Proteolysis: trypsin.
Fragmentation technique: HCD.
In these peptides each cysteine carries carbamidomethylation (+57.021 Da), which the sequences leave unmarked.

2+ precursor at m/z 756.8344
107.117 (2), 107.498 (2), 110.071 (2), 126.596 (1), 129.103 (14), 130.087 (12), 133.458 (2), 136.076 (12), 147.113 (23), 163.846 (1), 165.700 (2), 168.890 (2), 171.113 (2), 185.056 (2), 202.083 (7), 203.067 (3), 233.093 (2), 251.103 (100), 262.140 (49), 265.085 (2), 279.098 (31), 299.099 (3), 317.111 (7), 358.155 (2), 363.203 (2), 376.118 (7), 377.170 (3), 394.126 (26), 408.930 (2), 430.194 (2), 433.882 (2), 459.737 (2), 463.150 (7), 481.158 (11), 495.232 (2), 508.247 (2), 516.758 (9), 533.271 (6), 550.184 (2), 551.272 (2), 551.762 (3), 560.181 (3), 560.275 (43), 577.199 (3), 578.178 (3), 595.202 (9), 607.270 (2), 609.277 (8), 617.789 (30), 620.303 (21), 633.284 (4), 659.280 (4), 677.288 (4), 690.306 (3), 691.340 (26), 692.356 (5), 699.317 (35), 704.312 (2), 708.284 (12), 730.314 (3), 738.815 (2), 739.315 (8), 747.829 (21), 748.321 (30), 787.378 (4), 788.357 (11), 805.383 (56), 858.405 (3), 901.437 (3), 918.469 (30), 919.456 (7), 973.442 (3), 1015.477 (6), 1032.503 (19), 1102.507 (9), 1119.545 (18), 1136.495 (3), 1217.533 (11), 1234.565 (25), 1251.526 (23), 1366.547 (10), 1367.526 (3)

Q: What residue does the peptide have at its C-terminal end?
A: K, lysine.

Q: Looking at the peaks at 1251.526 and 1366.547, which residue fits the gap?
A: The separation is 115.021, consistent with aspartate (D) at residue mass 115.027.

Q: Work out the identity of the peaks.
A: y1 +K (147.113), y2 +D (262.140), y3 +D (377.170), y4 +R (533.271), y5 +S (620.303), y6 +A (691.340), y7 +N (805.383), y8 +L (918.469), y8^2 (459.737), y9 +N (1032.503), y9^2 (516.758), y10 +S (1119.545), y10^2 (560.275), y11 +D (1234.565), y11^2 (617.789), y12^2 +Y (699.317), b2 +DY (279.098), b3 +D (394.126), b4 +S (481.158), b5 +N (595.202), b6 +L (708.284), b10 (1136.495), b11 +D (1251.526), b12 +D (1366.547), y1-H2O (129.103), y1-NH3 (130.087), y7-H2O (787.378), y7-NH3 (788.357), y8-NH3 (901.437), y9-NH3 (1015.477), y9-NH3^2 (508.247), y10-NH3 (1102.507), y10-H2O^2 (551.272), y10-NH3^2 (551.762), y11-NH3 (1217.533), y11-NH3^2 (609.277), b3-H2O (376.118), b4-H2O (463.150), b5-NH3 (578.178), a2 (251.103), precursor-H2O^2 (747.829), precursor-NH3^2 (748.321), int DS-H2O (185.056), int SN (202.083), int DS (203.067), int DSN-H2O (299.099), int DSN (317.111), int DSNL (430.194), immonium Y (136.076)

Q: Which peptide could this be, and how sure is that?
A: DYDSNLNASRDDK
Conf.: 99%
Could also be: none

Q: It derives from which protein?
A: Inositol 1,4,5-trisphosphate-gated calcium channel ITPR3 (ITPR3, Q14573), residues 814 to 826.

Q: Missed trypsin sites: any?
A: 1, C-terminal to R10.

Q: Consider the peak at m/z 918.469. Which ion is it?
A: The annotation at m/z 918.469 is y8, which stands for the last 8 residues (LNASRDDK), charge 1+.